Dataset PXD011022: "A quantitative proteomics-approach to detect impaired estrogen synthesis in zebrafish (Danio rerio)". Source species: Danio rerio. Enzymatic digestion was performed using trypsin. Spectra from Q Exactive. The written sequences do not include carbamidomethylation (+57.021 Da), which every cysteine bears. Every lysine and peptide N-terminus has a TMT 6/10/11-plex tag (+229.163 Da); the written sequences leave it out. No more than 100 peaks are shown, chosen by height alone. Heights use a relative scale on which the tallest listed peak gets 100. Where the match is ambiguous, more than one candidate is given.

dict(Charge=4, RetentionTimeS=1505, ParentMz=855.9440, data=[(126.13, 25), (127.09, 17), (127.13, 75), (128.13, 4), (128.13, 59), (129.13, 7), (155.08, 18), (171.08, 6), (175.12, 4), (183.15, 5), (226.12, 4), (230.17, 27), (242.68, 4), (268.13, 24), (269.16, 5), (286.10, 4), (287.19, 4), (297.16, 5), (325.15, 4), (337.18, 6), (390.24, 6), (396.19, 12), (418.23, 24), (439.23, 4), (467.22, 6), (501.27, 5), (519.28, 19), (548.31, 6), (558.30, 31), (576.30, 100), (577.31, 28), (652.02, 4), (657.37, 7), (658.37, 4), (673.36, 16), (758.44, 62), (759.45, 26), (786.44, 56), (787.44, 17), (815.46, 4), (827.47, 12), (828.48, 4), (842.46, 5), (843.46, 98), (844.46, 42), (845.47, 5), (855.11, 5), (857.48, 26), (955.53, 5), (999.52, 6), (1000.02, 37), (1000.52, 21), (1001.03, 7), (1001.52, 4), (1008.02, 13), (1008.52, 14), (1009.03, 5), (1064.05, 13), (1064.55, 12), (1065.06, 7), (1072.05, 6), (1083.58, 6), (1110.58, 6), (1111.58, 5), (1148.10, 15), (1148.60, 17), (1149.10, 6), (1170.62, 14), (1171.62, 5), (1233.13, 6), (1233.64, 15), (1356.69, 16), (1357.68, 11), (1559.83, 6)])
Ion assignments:
175.12	y1+ +R
501.27	y5+
558.30	y6+ +G
657.37	y7+ +V
827.47	y9+ +GL
955.53	y10+ +Q
1083.58	y12+ +GA
1170.62	y13+ +S
1356.69	y15+ +GE
1000.02	y19++
1064.05	y21++ +GA
287.19	b1+ +G
418.23	b2+ +M
519.28	b3+ +T
576.30	b4+ +G
673.36	b5+ +P
786.44	b6+ +I
843.46	b7+ +G
1110.58	b10+ +PP[+15.9949]G
390.24	a2+
548.31	a4+
758.44	a6+
815.46	a7+
127.09	internal GP-CO
155.08	internal GP
171.08	internal P[+15.9949]G
268.13	internal GPP[+15.9949]
286.10	internal P[+15.9949]GD
325.15	internal GPP[+15.9949]G
230.17	cleaved tag
126.13	reporter
127.13	reporter
128.13	reporter
128.13	reporter
129.13	reporter
577.31	b4+ M+1
759.45	a6+ M+1
787.44	b6+ M+1
828.48	y9+ M+1
844.46	b7+ M+1
845.47	b7+ M+2
1000.52	y19++ M+1
1001.03	y19++ M+2
1001.52	y19++ M+3
1064.55	y21++ M+1
1065.06	y21++ M+2
1111.58	b10+ M+1
1171.62	y13+ M+1
1357.68	y15+ M+1
Suggested sequence: GMTGPIGPP[+15.9949]GP[+15.9949]AGAP[+15.9949]GDKGESGAQGLVGPTGAR (prob. 0.40) / GMTGPIGP[+15.9949]P[+15.9949]GPAGAP[+15.9949]GDKGESGAQGLVGPTGAR (prob. 0.25) / GMTGPIGP[+15.9949]PGP[+15.9949]AGAP[+15.9949]GDKGESGAQGLVGPTGAR (prob. 0.05)
The fragments leave the site open.
Neutral mass: 3419.747 Da